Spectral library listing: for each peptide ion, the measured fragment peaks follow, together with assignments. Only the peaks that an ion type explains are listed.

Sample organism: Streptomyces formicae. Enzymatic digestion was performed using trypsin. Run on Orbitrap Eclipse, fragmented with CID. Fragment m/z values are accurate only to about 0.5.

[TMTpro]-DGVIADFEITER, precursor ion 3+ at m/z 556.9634
304.14	21	y2
380.76	27	b5^2
405.27	44	y3
438.24	20	b6^2
490.74	20	y8^2
511.80	48	b7^2
518.31	43	y4
576.41	100	b8^2 or b3
632.81	46	b9^2
647.35	46	y5
683.29	32	b10^2
689.39	40	b4
794.40	19	y6
875.44	23	b6
909.45	25	y7
Estimated confidence: 99%

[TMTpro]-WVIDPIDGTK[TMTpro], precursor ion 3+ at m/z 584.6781
451.30	43	y1
452.34	4	y1+i
458.75	98	b5^2
467.75	27	y6^2
514.82	35	b6^2
516.28	25	y7-H2O^2
525.31	9	y7^2
552.29	12	y2
572.61	100	b7^2
590.31	11	b2
591.34	26	y3-H2O
600.85	12	b8^2
609.40	25	y3
651.37	43	b9^2
703.46	43	b3
704.41	9	b3+i
706.41	54	y4-H2O
724.45	23	y4
818.48	98	b4
819.46	28	b4+i
1028.58	13	b6
1029.64	5	b6+i
Estimated confidence: 99%

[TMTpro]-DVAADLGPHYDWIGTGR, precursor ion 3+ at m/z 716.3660
390.24	6	y4
581.87	7	b9-H2O^2
590.33	4	b3
590.85	12	b9^2
601.32	18	y10^2
629.80	13	y11^2
661.48	4	b4
677.40	5	y12-H2O^2
686.39	100	y12^2
689.42	16	y6
729.88	11	b11^2
776.46	78	b5
777.42	16	b5+i
804.42	11	y7
889.41	9	b6
946.52	15	b7
967.46	17	y8
968.41	6	y8+i
1201.57	5	y10
1258.59	6	y11
Estimated confidence: 99%

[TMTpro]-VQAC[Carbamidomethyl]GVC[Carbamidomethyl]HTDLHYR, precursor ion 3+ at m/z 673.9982
475.26	40	y3
532.33	37	b2
588.34	100	y4
589.36	45	y4+i
603.43	41	b3
609.29	32	b8^2
668.22	40	prec-H2O^3
703.42	50	y5
717.32	92	b10^2
804.45	73	y6
805.43	46	y6+i
820.39	58	b5
919.53	69	b6
923.42	33	b13^2
941.52	50	y7
1079.55	43	b7
1101.51	52	y8
Estimated confidence: 99%

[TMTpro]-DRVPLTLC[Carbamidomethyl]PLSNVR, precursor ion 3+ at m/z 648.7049
550.33	31	b7^2
630.43	100	b8^2
642.72	36	prec-H2O^3
658.40	25	b3-NH3
685.43	93	y6
686.42	23	y6+i
735.46	17	b10^2
762.90	35	y13^2
778.84	23	b11^2
835.92	46	b12^2
845.42	45	y7
885.97	32	b13^2
Estimated confidence: 99%